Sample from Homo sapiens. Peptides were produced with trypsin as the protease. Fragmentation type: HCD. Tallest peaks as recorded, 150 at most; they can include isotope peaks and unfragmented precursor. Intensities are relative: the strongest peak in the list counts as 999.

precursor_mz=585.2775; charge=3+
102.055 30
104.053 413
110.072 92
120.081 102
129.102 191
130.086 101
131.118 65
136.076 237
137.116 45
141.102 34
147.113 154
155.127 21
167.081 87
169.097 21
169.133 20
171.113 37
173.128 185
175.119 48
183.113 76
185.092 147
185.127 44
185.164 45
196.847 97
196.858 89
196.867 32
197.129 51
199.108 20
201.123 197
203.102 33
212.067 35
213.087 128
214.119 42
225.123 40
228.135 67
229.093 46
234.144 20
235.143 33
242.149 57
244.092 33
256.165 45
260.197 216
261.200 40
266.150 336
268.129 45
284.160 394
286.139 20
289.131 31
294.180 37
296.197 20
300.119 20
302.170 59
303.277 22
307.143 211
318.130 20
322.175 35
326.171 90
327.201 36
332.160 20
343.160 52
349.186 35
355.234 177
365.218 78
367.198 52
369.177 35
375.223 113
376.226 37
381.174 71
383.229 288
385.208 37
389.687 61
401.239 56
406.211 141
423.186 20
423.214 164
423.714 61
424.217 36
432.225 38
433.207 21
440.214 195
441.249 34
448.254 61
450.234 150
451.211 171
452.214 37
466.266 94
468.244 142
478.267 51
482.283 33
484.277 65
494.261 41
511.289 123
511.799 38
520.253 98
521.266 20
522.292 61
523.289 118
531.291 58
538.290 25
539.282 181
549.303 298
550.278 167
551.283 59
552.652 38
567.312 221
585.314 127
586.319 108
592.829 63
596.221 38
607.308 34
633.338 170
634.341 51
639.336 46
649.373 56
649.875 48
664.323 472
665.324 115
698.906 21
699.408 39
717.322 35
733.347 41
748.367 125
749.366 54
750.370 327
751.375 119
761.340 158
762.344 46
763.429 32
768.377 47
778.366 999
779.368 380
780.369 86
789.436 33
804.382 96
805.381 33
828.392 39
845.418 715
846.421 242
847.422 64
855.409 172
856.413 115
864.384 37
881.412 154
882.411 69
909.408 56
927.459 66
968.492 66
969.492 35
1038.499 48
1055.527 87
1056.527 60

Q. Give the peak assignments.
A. 778.37 is b(6), 845.42 is y(7), 664.32 is b(5), 104.05 is imm. M, 779.37 is b(6) M+1, 750.37 is a(6), 846.42 is y(7) M+1, 136.08 is imm. Y, 307.14 is y(2), 440.21 is internal-PDLN, 129.10 is y(1)-H2O, 539.28 is internal-PDLNV, 451.21 is b(3), 633.34 is y(5), 550.28 is b(4), 423.21 is y(7)^2+, 761.34 is b(6)-NH3, 147.11 is y(1), 881.41 is a(7), 406.21 is y(3), 748.37 is y(6), 751.38 is a(6) M+1, 665.32 is b(5) M+1, 130.09 is y(1)-NH3, 520.25 is y(4), 326.17 is internal-PDL, 780.37 is b(6) M+2, 381.17 is b(6)-NH3^2+, 882.41 is a(7) M+1, 847.42 is y(7) M+2, 423.71 is y(7)^2+ M+1, 389.69 is b(6)^2+, 551.28 is b(4) M+1, 909.41 is b(7), 749.37 is y(6) M+1, 343.16 is internal-DLN, 634.34 is y(5) M+1, 762.34 is b(6)-NH3 M+1, 828.39 is y(7)-NH3, 452.21 is b(3) M+1, 424.22 is y(7)^2+ M+2, 327.20 is internal-LNV, 289.13 is y(2)-H2O

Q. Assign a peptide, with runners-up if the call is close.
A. RMYVNNMPDLNVC[+57.0215]K
Confidence: 0.99

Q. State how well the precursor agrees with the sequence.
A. The theoretical value, m/z 585.2776, yields a relative error of -0.2 ppm.

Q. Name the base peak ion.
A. m/z 778.366 represents b(6), namely the first 6 residues (RMYVNN), charge 1+.